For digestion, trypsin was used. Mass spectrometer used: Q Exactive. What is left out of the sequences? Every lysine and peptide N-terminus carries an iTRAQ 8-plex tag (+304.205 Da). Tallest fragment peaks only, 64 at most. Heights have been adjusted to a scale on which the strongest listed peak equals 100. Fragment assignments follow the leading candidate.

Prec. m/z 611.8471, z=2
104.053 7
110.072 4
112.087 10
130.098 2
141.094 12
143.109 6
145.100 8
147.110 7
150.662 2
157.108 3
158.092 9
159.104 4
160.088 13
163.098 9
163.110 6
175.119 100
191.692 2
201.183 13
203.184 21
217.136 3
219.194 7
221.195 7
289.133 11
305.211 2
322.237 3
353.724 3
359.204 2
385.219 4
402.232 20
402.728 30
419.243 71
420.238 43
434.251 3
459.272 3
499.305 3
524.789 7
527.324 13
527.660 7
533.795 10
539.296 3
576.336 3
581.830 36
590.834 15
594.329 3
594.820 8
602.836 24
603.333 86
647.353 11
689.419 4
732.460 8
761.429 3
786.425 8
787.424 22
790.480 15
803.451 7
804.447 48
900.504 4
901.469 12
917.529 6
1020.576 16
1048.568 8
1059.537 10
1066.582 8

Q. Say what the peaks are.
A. immonium M = 104.05, immonium R-NH3 = 112.09, y1-H2O = 157.11, y1-NH3 = 158.09, y1 = 175.12, y2-NH3 = 289.13, intact tag = 305.21, internal RLD = 385.22, y6++ = 402.23, b4++ = 402.73, y3 = 419.24, b1 = 420.24, b5++ = 459.27, b6++ = 524.79, b2 = 576.34, p-H2O++ = 602.84, p-NH3++ = 603.33, y5 = 647.35, b3 = 689.42, y6-NH3 = 786.43, b4-NH3 = 787.42, y6 = 803.45, b4 = 804.45, b5-NH3 = 900.50, b5 = 917.53, a6 = 1020.58, b6 = 1048.57

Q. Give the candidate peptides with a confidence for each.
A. DRLDLMR
Estimated confidence: 0.95

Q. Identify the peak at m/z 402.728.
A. The ion b4++ accounts for m/z 402.728: the first 4 residues (DRLD), charge 2+.

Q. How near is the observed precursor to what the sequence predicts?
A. We calculate m/z 611.8476, so the error is -0.8 ppm.

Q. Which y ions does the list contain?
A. y1, y3, y5 and y6.